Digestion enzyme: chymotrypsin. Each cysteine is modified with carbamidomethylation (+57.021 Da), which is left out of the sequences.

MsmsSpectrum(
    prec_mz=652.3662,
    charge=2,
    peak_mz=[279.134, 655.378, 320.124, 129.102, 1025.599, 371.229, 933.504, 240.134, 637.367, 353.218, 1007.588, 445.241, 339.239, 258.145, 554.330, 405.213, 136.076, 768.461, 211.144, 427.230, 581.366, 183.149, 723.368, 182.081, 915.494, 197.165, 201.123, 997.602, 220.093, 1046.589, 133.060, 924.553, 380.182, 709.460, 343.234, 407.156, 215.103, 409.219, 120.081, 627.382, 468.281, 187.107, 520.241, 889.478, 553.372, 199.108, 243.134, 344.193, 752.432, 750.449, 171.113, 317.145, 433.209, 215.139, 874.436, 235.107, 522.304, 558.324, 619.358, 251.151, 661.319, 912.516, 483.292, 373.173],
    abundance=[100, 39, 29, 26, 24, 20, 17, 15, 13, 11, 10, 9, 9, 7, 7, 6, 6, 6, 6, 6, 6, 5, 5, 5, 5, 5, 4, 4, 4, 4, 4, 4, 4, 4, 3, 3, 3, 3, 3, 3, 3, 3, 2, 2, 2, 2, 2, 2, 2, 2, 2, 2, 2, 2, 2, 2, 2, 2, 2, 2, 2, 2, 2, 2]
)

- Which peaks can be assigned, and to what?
  182.081 → y1
279.134 → y2
380.182 → y3
723.368 → y7
933.504 → y9
1046.589 → y10
258.145 → b2
371.229 → b3
468.281 → b4
581.366 → b5
709.460 → b6
924.553 → b9
1025.599 → b10
433.209 → y4-H2O
520.241 → y5-H2O
915.494 → y9-H2O
240.134 → b2-H2O
353.218 → b3-H2O
1007.588 → b10-H2O
343.234 → a3
553.372 → a5
997.602 → a10
171.113 → internal-TP-CO
183.149 → internal-IP-CO
199.108 → internal-TP
211.144 → internal-IP
215.139 → internal-EI-CO
243.134 → internal-EI
317.145 → internal-GSAT
339.239 → internal-PIK
344.193 → internal-KGSA
483.292 → internal-PIKGS
554.330 → internal-PIKGSA
136.076 → immonium Y

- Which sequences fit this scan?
  KEIPIKGSATPY
Probability: 0.99

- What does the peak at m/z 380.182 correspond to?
  That peak, m/z 380.182, is y3: the last 3 residues (TPY), charge 1+.

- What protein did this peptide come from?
  Heterogeneous nuclear ribonucleoprotein K homolog (hrpk-1, P91277), residues 194 to 205.

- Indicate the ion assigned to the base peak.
  Assignment for m/z 279.134: y2, i.e. the last 2 residues (PY), charge 1+.

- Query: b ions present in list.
  b2, b3, b4, b5, b6, b9 and b10.